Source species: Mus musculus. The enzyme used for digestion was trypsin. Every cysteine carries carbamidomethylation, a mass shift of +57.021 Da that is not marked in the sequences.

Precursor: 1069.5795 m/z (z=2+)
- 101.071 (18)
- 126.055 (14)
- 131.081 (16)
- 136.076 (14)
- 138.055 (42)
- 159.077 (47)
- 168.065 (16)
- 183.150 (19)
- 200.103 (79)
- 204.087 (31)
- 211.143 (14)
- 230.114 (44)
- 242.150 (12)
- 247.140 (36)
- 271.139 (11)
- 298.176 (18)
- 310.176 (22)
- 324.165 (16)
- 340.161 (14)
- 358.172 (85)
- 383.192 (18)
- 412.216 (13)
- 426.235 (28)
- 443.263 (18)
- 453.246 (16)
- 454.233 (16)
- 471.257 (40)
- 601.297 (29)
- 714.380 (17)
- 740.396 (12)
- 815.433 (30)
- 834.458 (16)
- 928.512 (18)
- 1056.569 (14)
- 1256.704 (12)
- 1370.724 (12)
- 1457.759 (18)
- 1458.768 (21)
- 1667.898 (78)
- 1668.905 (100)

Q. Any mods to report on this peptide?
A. None.

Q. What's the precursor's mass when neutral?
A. The neutral mass is 2137.144 Da, from (m/z − 1.00728) × 2.

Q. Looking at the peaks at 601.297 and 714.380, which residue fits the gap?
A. The separation is 113.083, consistent with leucine or isoleucine (L/I) at residue mass 113.084.

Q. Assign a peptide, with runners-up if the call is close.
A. SAAQLPLSNSLQLTLYQYK
Chance of being right: 0.99

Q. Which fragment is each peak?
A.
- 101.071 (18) immonium Q
- 126.055 (14) unknown
- 131.081 (16) a2
- 136.076 (14) immonium Y
- 138.055 (42) unknown
- 159.077 (47) b2
- 168.065 (16) unknown
- 183.150 (19) int. LP-CO
- 200.103 (79) int. AQ
- 204.087 (31) unknown
- 211.143 (14) int. LP
- 230.114 (44) b3
- 242.150 (12) int. QL
- 247.140 (36) unknown
- 271.139 (11) int. AAQ
- 298.176 (18) int. PLS
- 310.176 (22) y2
- 324.165 (16) unknown
- 340.161 (14) b4-H2O
- 358.172 (85) b4
- 383.192 (18) unknown
- 412.216 (13) int. PLSN
- 426.235 (28) unknown
- 443.263 (18) a5
- 453.246 (16) b5-H2O
- 454.233 (16) b5-NH3
- 471.257 (40) b5
- 601.297 (29) y4
- 714.380 (17) y5
- 740.396 (12) unknown
- 815.433 (30) y6
- 834.458 (16) y14++
- 928.512 (18) y7
- 1056.569 (14) y8
- 1256.704 (12) unknown
- 1370.724 (12) y11
- 1457.759 (18) y12
- 1458.768 (21) y12 M+1
- 1667.898 (78) y14
- 1668.905 (100) y14 M+1

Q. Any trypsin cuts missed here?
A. No, none.

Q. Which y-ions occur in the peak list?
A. y2, y4, y5, y6, y7, y8, y11, y12 and y14.

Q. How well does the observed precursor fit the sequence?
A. The deviation from the calculated m/z of 1069.5782 is +1.2 ppm.